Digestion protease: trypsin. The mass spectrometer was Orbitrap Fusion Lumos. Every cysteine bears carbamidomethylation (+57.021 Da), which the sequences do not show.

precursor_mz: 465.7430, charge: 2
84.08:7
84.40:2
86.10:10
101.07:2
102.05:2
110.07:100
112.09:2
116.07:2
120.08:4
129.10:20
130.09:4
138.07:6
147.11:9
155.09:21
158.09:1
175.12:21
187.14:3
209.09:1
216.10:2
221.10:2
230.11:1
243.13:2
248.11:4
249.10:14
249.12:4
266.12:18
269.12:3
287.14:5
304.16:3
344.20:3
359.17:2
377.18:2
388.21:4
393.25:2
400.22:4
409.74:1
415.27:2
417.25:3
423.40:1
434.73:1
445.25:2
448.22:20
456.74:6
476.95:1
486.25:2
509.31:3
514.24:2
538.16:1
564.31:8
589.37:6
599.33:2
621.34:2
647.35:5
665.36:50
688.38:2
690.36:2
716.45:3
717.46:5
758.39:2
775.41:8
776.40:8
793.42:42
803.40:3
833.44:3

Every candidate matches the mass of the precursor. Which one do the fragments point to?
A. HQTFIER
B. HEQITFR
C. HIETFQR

A fits best. Matched b and y ions per candidate: 8 for A, 2 for B and 2 for C.

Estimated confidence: confident
Peaks accounted for:
| m/z | ion |
|---|---|
| 175.12 | y_1 +R |
| 304.16 | y_2 +E |
| 417.25 | y_3 +I |
| 564.31 | y_4 +F |
| 665.36 | y_5 +T |
| 793.42 | y_6 +Q |
| 266.12 | b_2 +HQ |
| 514.24 | b_4 +TF |
| 158.09 | y_1-NH3 |
| 287.14 | y_2-NH3 |
| 400.22 | y_3-NH3 |
| 647.35 | y_5-H2O |
| 775.41 | y_6-H2O |
| 388.21 | y_6-H2O(2+) |
| 248.11 | b_2-H2O |
| 249.10 | b_2-NH3 |
| 486.25 | a_4 |
| 456.74 | parent-H2O(2+) |
| 230.11 | int QT |
| 243.13 | int IE |
| 249.12 | int TF |
| 359.17 | int QTF-H2O |
| 377.18 | int QTF |
| 86.10 | imm(L/I) |
| 101.07 | imm(Q) |
| 102.05 | imm(E) |
| 110.07 | imm(H) |
| 112.09 | imm(R-NH3) |
| 120.08 | imm(F) |